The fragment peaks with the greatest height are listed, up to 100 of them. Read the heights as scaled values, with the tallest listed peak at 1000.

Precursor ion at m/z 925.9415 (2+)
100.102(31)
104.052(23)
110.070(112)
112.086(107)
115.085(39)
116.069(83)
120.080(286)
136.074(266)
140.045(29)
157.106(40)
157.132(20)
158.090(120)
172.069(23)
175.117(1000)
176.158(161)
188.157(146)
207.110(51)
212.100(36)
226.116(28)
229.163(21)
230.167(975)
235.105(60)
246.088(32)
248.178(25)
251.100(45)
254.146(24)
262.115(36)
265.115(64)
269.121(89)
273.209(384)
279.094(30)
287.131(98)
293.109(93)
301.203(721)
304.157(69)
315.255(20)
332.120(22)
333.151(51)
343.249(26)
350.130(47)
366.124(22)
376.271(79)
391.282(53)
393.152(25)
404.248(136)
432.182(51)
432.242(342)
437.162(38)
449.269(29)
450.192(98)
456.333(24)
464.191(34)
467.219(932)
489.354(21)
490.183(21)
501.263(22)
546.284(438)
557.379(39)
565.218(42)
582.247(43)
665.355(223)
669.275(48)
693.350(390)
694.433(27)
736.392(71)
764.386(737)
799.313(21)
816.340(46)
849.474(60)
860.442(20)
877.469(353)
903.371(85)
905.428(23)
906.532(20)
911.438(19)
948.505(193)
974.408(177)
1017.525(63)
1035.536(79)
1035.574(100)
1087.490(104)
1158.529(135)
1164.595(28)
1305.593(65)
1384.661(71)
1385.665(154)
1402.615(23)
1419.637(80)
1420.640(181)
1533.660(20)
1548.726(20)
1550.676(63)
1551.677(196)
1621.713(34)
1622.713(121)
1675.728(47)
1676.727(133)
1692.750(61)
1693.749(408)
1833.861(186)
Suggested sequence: [TMT6plex]-AMNFAIASFSDYER
Posterior probability: 99%
Alternatives: none
Mods: a TMT 6/10/11-plex tag on the N-terminus | Molecular formula: C80[13C]4H124N19[15N]O25S | Monoisotopic mass: 1849.8872 Da | Mass error: -10.1 ppm | Explained intensity: 77% | Bonds covered: 13 of 13 | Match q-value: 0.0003 | Source protein: Protein disulfide-isomerase (NEMVEDRAFT_v1g218982, A7SXD7) | Residues: 285-298 | Species: Nematostella vectensis | Stretches of unproven order: none
Assignments: [(175.12, "y1"), (304.16, "y2"), (467.22, "y3"), (582.25, "y4"), (669.28, "y5"), (816.34, "y6"), (903.37, "y7"), (974.41, "y8"), (1087.49, "y9"), (1158.53, "y10"), (1305.59, "y11"), (1419.64, "y12"), (1550.68, "y13"), (301.20, "b1"), (432.24, "b2"), (546.28, "b3"), (693.35, "b4"), (764.39, "b5"), (877.47, "b6"), (948.51, "b7"), (1035.54, "b8"), (1384.66, "b11"), (157.11, "y1-H2O"), (158.09, "y1-NH3"), (287.13, "y2-NH3"), (450.19, "y3-NH3"), (565.22, "y4-NH3"), (799.31, "y6-NH3"), (1402.62, "y12-NH3"), (1533.66, "y13-NH3"), (860.44, "b6-NH3"), (1017.53, "b8-H2O"), (1164.60, "b9-H2O"), (273.21, "a1"), (404.25, "a2"), (665.36, "a4"), (736.39, "a5"), (849.47, "a6"), (207.11, "int SF-CO"), (235.11, "int SF"), (246.09, "int MN"), (251.10, "int DY-CO"), (262.12, "int NF"), (265.12, "int YE-CO"), (279.09, "int DY"), (293.11, "int YE"), (332.12, "int FSD-H2O"), (333.15, "int NFA"), (350.13, "int FSD"), (366.12, "int SDY"), (393.15, "int MNF"), (437.16, "int SFSD"), (464.19, "int MNFA"), (104.05, "immonium M"), (112.09, "immonium R-NH3"), (120.08, "immonium F"), (136.07, "immonium Y"), (230.17, "intact tag")]

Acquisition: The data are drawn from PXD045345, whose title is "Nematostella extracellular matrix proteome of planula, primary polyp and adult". Origin (species): Nematostella vectensis. Recorded for this sample: material: decellularized mesoglea (extracellular matrix). Proteins were digested with trypsin. The instrument was Q Exactive.